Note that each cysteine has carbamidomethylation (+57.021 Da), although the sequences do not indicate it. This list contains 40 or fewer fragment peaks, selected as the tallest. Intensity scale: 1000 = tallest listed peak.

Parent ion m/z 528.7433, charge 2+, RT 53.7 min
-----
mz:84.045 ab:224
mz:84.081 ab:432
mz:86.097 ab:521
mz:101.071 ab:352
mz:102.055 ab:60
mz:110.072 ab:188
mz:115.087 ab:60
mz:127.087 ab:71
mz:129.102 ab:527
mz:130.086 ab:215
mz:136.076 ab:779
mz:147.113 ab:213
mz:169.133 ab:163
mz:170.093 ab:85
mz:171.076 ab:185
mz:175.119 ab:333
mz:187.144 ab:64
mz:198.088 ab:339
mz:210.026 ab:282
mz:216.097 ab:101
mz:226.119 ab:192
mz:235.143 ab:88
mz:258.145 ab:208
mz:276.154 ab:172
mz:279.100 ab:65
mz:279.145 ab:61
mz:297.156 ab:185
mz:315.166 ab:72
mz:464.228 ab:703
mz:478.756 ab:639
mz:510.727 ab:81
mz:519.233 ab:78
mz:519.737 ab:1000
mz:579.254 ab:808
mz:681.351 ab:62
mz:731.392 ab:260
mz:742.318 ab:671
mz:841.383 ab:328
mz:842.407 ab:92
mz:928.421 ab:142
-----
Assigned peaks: 175.119 [y1]; 464.228 [y4]; 579.254 [y5]; 742.318 [y6]; 841.383 [y7]; 928.421 [y8]; 216.097 [b2]; 315.166 [b3]; 198.088 [b2-18]; 297.156 [b3-18]; 101.071 [a1]; 519.737 [prec-18^2]; 84.045 [immonium Q-17]; 136.076 [immonium Y]
Best match: QSVYDGTMR
Confidence: very high
PTMs: none
Theoretical neutral mass: 1055.4706 Da
Bonds covered: 6 of 8
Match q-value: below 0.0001
Source protein: Short stop, isoform H (shot, A1Z9J3)
Species: Drosophila melanogaster
Neutral mass: 1055.472 Da
Stretches of unproven order: G6-M8

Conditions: organism=Drosophila melanogaster. Co-immunoprecipitation mass spectrometry was used to find endogenous interactors of the Drosophila adiponectin receptor (AdipoR). Myc-tagged AdipoR was pulled down with anti-Myc beads from larvae that express it ubiquitously. Wild-type larvae and larvae expressing an unrelated Myc-tagged seven-pass membrane protein (Smo-myc) served as negative controls, and co-expression with human adiponectin served as a positive control, each in triplicate. The sample: material: whole larvae lysate; extract: anti-Myc immunoprecipitation. The digest was prepared with trypsin. MS used: Q Exactive.